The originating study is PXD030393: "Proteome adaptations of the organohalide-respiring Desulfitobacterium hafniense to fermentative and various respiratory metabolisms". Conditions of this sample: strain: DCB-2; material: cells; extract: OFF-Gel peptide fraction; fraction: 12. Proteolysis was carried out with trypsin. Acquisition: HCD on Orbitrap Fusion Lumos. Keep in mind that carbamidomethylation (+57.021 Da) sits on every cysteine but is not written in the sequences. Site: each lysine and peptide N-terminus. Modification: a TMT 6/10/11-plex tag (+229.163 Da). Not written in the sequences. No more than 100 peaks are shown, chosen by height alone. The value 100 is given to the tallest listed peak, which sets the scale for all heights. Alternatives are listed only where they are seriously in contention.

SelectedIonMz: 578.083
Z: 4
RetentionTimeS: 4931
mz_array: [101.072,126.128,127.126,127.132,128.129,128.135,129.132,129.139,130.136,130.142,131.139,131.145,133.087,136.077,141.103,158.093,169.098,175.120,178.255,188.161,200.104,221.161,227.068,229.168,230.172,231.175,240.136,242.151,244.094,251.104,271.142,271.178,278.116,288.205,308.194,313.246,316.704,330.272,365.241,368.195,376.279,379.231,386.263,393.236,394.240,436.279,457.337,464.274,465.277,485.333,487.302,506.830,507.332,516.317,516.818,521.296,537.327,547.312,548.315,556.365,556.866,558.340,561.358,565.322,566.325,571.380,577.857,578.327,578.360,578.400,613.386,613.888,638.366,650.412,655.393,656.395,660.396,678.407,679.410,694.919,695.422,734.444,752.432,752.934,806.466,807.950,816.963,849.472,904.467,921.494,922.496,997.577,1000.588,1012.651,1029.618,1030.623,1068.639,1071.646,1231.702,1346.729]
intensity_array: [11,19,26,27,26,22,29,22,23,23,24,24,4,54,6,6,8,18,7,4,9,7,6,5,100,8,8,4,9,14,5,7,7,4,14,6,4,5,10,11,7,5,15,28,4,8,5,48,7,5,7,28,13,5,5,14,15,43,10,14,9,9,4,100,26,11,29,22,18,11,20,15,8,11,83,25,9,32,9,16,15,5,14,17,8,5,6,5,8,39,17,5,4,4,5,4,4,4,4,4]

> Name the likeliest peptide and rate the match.
1) YATLQDYNVKPAAQIR 99%

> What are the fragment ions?
101.072 [imm. Q]; 126.128 [reporter ion]; 127.126 [reporter ion]; 127.132 [reporter ion]; 128.129 [reporter ion]; 128.135 [reporter ion]; 129.132 [reporter ion]; 129.139 [reporter ion]; 130.136 [reporter ion]; 130.142 [reporter ion]; 131.139 [reporter ion]; 131.145 [reporter ion]; 136.077 [imm. Y]; 141.103 [internal-PA-CO]; 158.093 [y1-NH3]; 169.098 [internal-PA]; 175.120 [y1]; 200.104 [internal-AQ]; 230.172 [tag ion]; 231.175 [tag ion iso1]; 240.136 [internal-PAA]; 242.151 [internal-LQ]; 244.094 [internal-QD]; 271.142 [internal-AAQ]; 271.178 [y2-NH3]; 278.116 [internal-YN]; 288.205 [y2]; 365.241 [a1]; 368.195 [internal-PAAQ]; 393.236 [b1]; 394.240 [b1 iso1]; 436.279 [a2]; 457.337 [internal-VK]; 464.274 [b2]; 465.277 [b2 iso1]; 487.302 [y4]; 506.830 [y7++]; 507.332 [y7++ iso1]; 537.327 [a3]; 547.312 [b3-H2O]; 548.315 [b3-H2O iso1]; 556.365 [y8++]; 556.866 [y8++ iso1]; 558.340 [y5]; 565.322 [b3]; 566.325 [b3 iso1]; 571.380 [internal-NVK]; 613.386 [y9++]; 613.888 [y9++ iso1]; 638.366 [y6-NH3]; 650.412 [a4]; 655.393 [y6]; 656.395 [y6 iso1]; 660.396 [b4-H2O]; 678.407 [b4]; 679.410 [b4 iso1]; 694.919 [y10++]; 695.422 [y10++ iso1]; 734.444 [internal-YNVK]; 752.432 [y11++]; 752.934 [y11++ iso1]; 806.466 [b5]; 807.950 [y12-NH3++]; 904.467 [b6-NH3]; 921.494 [b6]; 922.496 [b6 iso1]; 1012.651 [y7]

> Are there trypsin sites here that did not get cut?
No, none.

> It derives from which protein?
Outer membrane efflux protein (Dhaf_4480, B8FWI3), residues 202 to 217.

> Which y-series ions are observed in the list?
y1, y2, y4, y5, y6, y7, y8, y9, y10 and y11.

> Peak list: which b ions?
b1, b2, b3, b4, b5 and b6.